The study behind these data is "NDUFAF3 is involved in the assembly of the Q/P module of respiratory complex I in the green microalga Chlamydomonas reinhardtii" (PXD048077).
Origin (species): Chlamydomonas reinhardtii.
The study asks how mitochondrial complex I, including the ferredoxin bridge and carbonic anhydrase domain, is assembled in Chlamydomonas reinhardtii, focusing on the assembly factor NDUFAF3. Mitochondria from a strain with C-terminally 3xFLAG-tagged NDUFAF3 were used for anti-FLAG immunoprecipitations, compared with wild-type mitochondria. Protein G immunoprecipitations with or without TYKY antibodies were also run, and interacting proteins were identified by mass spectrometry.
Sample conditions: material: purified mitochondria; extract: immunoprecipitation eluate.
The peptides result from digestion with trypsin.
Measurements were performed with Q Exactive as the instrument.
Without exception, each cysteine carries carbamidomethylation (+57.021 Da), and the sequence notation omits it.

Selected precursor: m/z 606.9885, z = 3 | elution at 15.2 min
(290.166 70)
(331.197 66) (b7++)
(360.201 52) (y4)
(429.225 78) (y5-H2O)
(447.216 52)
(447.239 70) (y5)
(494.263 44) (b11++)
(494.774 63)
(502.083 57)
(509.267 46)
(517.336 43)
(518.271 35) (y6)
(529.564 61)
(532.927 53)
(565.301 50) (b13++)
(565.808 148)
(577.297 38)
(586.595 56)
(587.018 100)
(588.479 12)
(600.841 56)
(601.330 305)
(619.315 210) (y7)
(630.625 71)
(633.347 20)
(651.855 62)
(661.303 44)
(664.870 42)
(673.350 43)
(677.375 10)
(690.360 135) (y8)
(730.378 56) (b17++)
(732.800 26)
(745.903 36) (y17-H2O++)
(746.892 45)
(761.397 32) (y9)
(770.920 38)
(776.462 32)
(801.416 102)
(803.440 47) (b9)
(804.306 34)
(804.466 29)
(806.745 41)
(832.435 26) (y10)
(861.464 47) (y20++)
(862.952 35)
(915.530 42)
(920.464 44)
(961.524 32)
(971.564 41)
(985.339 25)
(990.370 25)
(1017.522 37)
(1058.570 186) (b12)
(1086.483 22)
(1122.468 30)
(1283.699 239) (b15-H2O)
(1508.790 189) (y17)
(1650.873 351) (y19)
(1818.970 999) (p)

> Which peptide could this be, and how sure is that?
PAAAPRPAAPSAAATASAGGR
How sure: 99%
Also possible: none in contention